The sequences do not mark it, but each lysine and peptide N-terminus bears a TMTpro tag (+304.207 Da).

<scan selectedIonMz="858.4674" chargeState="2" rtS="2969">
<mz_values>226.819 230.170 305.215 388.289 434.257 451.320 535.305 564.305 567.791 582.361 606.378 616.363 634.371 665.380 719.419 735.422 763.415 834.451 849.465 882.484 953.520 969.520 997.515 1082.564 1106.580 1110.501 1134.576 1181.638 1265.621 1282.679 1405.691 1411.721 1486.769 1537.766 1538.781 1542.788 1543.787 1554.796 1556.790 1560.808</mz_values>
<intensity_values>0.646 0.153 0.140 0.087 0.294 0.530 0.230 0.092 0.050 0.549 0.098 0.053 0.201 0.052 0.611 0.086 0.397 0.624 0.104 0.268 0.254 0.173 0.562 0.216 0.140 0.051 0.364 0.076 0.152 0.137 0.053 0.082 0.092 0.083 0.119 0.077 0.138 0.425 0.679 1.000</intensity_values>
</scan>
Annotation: 834.451 is b5, 719.419 is y3, 997.515 is b6, 582.361 is y2, 451.320 is y1, 763.415 is b4, 1134.576 is b7, 434.257 is b1, 882.484 is y4, 953.520 is y5, 535.305 is b2, 1082.564 is y6, 634.371 is b3, 969.520 is a6, 1265.621 is b8, 1106.580 is a7, 305.215 is intact tag, 1282.679 is y8, 849.465 is precursor-H2O++, 606.378 is a3, 735.422 is a4, 1181.638 is y7, 616.363 is b3-H2O, 567.791 is b7++
Interpretation: ETVEAYHMK (high)
Chemical formula: C64[13C]14H124N14[15N]4O22S; Monoisotopic mass: 1714.9209 Da; Backbone bonds with an ion: 8 of 8; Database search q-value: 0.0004; Precursor neutral mass: 1714.920 Da; Residues whose order the peaks leave open: none

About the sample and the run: Digestion was done with trypsin. Acquisition instrument: Orbitrap Fusion Lumos.